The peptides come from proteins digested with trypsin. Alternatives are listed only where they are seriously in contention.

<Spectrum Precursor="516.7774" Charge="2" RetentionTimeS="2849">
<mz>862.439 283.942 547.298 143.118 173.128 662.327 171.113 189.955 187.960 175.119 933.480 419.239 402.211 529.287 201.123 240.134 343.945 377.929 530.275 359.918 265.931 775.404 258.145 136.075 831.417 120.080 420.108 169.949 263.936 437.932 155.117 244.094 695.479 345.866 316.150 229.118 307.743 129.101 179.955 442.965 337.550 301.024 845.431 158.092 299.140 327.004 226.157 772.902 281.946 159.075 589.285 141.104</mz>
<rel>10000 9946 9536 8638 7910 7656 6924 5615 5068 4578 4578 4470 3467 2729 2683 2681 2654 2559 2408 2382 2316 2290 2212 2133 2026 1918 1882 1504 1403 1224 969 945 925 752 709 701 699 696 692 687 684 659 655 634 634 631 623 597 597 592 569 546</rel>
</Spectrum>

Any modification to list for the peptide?
The answer is no.

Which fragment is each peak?
y1 +R (175.119) | y3 +PF (419.239) | y4 +Q (547.298) | y5 +D (662.327) | y6 +I (775.404) | y7 +S (862.439) | y8 +A (933.480) | b2 +VA (171.113) | b3 +S (258.145) | y1-NH3 (158.092) | y3-NH3 (402.211) | y4-H2O (529.287) | y4-NH3 (530.275) | b3-H2O (240.134) | a2 (143.118) | int. AS (159.075) | int. SI-CO (173.128) | int. SI (201.123) | int. ID (229.118) | int. DQ (244.094) | int. SID (316.150) | immonium F (120.080)

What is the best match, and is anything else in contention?
VASIDQPFR
Posterior probability: 99%
Could also be: none

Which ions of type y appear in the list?
y1, y3, y4, y5, y6, y7 and y8.

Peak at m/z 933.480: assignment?
The annotation at m/z 933.480 is y8, which stands for the last 8 residues (ASIDQPFR), charge 1+.

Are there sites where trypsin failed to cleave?
No.

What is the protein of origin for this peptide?
Proteasome activator complex subunit 4 C-terminal domain-containing protein (PTSG_08916, F2UL26, Salpingoeca rosetta), residues 861 to 869.